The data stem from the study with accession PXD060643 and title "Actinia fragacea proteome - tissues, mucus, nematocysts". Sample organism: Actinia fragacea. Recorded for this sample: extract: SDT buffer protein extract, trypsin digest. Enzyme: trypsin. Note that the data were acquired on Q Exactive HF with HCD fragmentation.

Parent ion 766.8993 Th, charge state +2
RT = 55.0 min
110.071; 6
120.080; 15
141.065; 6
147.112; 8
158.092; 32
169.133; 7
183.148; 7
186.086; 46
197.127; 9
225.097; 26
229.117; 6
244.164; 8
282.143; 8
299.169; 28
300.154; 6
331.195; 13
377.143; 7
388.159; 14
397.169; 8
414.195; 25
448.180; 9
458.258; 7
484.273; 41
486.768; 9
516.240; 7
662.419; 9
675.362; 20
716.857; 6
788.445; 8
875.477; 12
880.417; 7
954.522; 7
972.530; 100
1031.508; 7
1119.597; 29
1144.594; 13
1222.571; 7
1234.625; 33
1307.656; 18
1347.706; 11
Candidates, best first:
1. NALDFPSIGTSVSPK, probability 99%
Mods: none
Formula: C68H109N17O23
Theoretical neutral mass: 1531.7882 Da
Share of listed intensity explained: 67%
Source protein: Vigilin-like (LOC116290901, A0A6P8HFY0)
Protein positions: 1265-1279
Observed mass: 1531.784 Da
Termini: one end was not made by the enzyme
Residues the ladder does not order: N1-A2, G9-V12
Peak identities:
110.071; 6 ?
120.080; 15 F immonium
141.065; 6 ?
147.112; 8 y1
158.092; 32 a2
169.133; 7 ?
183.148; 7 ?
186.086; 46 b2
197.127; 9 ?
225.097; 26 ?
229.117; 6 int LD
244.164; 8 y2
282.143; 8 b3-NH3
299.169; 28 b3
300.154; 6 int ALD
331.195; 13 y3
377.143; 7 ?
388.159; 14 ?
397.169; 8 b4-NH3
414.195; 25 b4
448.180; 9 ?
458.258; 7 ?
484.273; 41 ?
486.768; 9 y10^2+
516.240; 7 ?
662.419; 9 ?
675.362; 20 y7
716.857; 6 ?
788.445; 8 y8
875.477; 12 y9
880.417; 7 ?
954.522; 7 y10-H2O
972.530; 100 y10
1031.508; 7 ?
1119.597; 29 y11
1144.594; 13 ?
1222.571; 7 ?
1234.625; 33 y12
1307.656; 18 ?
1347.706; 11 y13